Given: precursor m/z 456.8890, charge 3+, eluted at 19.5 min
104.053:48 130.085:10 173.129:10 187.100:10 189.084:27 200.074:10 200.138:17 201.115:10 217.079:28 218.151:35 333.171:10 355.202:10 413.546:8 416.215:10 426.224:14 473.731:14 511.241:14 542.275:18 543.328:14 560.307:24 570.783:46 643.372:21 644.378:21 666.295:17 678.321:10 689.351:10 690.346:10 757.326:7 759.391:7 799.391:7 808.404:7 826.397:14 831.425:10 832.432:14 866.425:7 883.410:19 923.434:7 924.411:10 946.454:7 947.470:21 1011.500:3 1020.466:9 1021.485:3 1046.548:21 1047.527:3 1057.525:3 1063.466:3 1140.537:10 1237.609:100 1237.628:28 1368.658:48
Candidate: MPGSLGHEVQDAK, 99%
Mods: none; Error: -3.8 ppm; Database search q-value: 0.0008; Protein: Alpha-galactosidase (LOC101513035, A0A1S2XWA1); Residues: 140-152; Taxon: Cicer arietinum; Residues whose order the peaks leave open: S4-L5, V9-Q10, A12-K13
Peak labels: 104.05 imm M, 130.09 y1-NH3, 200.14 y2-H2O, 218.15 y2, 333.17 y3, 542.28 y10 2+, 560.31 y5, 570.78 y11 2+, 689.35 y6, 808.40 y7-H2O, 826.40 y7, 883.41 y8, 1237.61 y12, 1368.66 precursor

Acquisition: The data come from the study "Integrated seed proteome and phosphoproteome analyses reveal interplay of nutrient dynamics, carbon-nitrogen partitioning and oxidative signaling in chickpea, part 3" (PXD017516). Sample species: Cicer arietinum. Digestion: trypsin. Mass spectrometer used: TripleTOF 6600.